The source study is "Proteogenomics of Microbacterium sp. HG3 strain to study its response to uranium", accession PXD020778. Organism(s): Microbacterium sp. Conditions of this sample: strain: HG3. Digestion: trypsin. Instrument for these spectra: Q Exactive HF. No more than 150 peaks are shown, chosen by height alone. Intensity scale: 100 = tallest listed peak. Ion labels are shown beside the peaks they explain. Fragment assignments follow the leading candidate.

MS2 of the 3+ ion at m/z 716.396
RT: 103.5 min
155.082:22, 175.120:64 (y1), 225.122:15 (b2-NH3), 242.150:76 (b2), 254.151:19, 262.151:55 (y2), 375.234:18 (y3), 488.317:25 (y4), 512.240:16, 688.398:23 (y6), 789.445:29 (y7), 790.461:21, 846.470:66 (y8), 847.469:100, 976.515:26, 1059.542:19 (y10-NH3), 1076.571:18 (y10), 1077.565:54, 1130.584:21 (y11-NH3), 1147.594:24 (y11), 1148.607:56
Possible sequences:
#1 LQQLGFTIVATEGTAEILSR (firm)
Calculated monoisotopic mass: 2146.1634 Da; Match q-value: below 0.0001; Protein match: Carbamoyl phosphate synthase large chain (carB, A0AAJ5VEA5); Protein positions: 978-997; Stretches of unproven order: L1-Q2, Q3-V9, T11-E12, A15-E16